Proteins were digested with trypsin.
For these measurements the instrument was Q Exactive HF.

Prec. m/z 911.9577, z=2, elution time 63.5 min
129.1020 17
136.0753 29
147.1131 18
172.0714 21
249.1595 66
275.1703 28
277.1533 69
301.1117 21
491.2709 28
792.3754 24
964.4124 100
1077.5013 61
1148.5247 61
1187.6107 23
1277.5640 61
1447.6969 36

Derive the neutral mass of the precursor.
Computed: 1821.901 Da. Method: (m/z − 1.00728) × 2.

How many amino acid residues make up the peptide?
Residues: 17.

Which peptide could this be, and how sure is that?
LYVGLEAIGDADDKGMR
Reliability: 99%

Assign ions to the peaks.
y4 at 491.27 | y7 at 792.38 | y9 at 964.41 | y10 at 1077.50 | y11 at 1148.52 | y12 at 1277.56 | y14 at 1447.70 | b2 at 277.15 | a2 at 249.16 | imm Y at 136.08

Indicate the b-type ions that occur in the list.
b2.

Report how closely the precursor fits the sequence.
Since the calculated m/z is 911.9538, the error works out to +4.2 ppm.